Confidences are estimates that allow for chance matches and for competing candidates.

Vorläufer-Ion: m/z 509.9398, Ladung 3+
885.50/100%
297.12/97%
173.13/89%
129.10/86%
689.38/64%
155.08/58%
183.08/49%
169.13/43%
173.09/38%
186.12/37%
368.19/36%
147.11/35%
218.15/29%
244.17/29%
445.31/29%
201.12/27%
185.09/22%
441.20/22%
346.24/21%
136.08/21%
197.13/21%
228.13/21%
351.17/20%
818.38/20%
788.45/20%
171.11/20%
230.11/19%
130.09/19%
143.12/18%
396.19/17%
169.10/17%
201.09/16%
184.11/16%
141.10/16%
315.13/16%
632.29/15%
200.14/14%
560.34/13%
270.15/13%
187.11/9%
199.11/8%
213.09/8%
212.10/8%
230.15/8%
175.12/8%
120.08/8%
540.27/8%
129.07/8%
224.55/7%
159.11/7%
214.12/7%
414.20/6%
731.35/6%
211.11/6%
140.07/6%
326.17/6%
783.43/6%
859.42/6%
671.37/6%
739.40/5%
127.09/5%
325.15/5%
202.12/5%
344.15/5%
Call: EANVQTPVEDVKAK
Confidence: high, 99%
Precursor error: +2.3 ppm
Share of listed intensity explained: 64%
Measured neutral mass: 1526.798 Da
Residues whose order the peaks leave open: E1-A2, Q5-T6
Identified fragments:
147.11: y1
218.15: y2
346.24: y3
445.31: y4
560.34: y5
689.38: y6
788.45: y7
885.50: y8
201.09: b2
315.13: b3
414.20: b4
129.10: y1-H2O
130.09: y1-NH3
200.14: y2-H2O
201.12: y2-NH3
671.37: y6-H2O
183.08: b2-H2O
297.12: b3-H2O
396.19: b4-H2O
173.09: a2
169.13: internal-PV-CO
171.11: internal-TP-CO
186.12: internal-NV-CO
197.13: internal-PV
199.11: internal-TP
212.10: internal-QT-H2O
214.12: internal-NV
228.13: internal-VQ
230.11: internal-QT
326.17: internal-PVE
344.15: internal-VED
441.20: internal-PVED

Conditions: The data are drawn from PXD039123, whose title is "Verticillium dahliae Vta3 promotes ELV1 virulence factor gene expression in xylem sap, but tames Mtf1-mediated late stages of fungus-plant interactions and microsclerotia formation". The analysed material came from Verticillium dahliae JR2. Conditions of this sample: strain: JR2; material: mycelium; medium: potato dextrose medium; time: 5 days growth; extract: GFP-Trap pull-down eluate. Cleaved with trypsin. Which instrument? Q Exactive HF. Peaks come from MaxQuant's processed lists, in which most multiply charged fragments are given as 1+.